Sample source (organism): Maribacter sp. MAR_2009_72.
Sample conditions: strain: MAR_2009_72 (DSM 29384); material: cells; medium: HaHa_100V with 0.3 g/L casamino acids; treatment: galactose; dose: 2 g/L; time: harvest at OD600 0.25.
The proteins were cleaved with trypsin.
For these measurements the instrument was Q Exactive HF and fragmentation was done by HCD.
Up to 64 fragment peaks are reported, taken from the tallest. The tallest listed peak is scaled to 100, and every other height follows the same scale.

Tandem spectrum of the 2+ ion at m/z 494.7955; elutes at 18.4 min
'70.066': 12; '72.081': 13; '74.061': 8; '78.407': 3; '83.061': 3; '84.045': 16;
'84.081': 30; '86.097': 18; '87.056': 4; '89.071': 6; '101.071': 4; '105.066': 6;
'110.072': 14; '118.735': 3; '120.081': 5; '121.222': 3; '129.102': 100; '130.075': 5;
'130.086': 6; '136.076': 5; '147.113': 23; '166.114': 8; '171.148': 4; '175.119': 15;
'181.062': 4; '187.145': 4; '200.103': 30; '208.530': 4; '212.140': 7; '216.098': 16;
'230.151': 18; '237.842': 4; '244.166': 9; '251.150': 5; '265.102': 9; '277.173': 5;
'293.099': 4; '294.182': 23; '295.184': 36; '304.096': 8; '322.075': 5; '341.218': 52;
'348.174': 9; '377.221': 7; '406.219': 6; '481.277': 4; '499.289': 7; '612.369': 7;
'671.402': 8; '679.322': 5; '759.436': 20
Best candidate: TKFIGTPPK
Probability: 0.99
Elemental formula: C47H77N11O12
Theoretical neutral mass: 987.5753 Da
Precursor mass error: +1.1 ppm
Explained intensity: 53%
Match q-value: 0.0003
Neutral mass: 987.576 Da
Residues the ladder does not order: T1-K2, G5-T6
Assignments:
'70.066': 12 (P immonium); '72.081': 13 (none); '74.061': 8 (a1); '78.407': 3 (none); '83.061': 3 (none); '84.045': 16 (none);
'84.081': 30 (K-17 immonium); '86.097': 18 (L/I immonium); '87.056': 4 (none); '89.071': 6 (none); '101.071': 4 (none); '105.066': 6 (none);
'110.072': 14 (none); '118.735': 3 (none); '120.081': 5 (F immonium); '121.222': 3 (none); '129.102': 100 (y1-18); '130.075': 5 (none);
'130.086': 6 (y1-17); '136.076': 5 (none); '147.113': 23 (y1); '166.114': 8 (none); '171.148': 4 (none); '175.119': 15 (none);
'181.062': 4 (none); '187.145': 4 (none); '200.103': 30 (none); '208.530': 4 (none); '212.140': 7 (b2-18); '216.098': 16 (none);
'230.151': 18 (b2); '237.842': 4 (none); '244.166': 9 (y2); '251.150': 5 (none); '265.102': 9 (none); '277.173': 5 (none);
'293.099': 4 (none); '294.182': 23 (none); '295.184': 36 (none); '304.096': 8 (none); '322.075': 5 (none); '341.218': 52 (y3);
'348.174': 9 (none); '377.221': 7 (b3); '406.219': 6 (none); '481.277': 4 (y5-18); '499.289': 7 (y5); '612.369': 7 (y6);
'671.402': 8 (none); '679.322': 5 (none); '759.436': 20 (y7)